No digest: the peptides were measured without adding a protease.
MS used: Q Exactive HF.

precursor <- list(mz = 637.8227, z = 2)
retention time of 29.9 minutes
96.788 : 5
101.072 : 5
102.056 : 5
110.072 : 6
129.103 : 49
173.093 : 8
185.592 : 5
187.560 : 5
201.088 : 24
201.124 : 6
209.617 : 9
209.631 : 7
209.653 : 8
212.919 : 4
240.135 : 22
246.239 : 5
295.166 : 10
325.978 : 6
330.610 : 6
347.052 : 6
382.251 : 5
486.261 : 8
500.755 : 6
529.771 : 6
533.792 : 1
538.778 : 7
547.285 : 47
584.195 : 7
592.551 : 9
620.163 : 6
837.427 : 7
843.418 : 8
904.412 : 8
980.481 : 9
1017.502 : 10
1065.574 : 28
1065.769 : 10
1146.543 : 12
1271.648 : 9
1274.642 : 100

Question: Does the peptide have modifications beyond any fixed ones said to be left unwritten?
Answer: No, none.

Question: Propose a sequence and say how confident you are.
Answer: KEIDKNDHLY
Match probability: 99%

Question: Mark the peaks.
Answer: 102.056: imm(E), 110.072: imm(H), 240.135: b2-H2O, 295.166: y2, 486.261: b4, 538.778: b9-NH3++, 547.285: b9++, 843.418: b7, 904.412: y7, 980.481: b8, 1017.502: y8, 1146.543: y9, 1274.642: p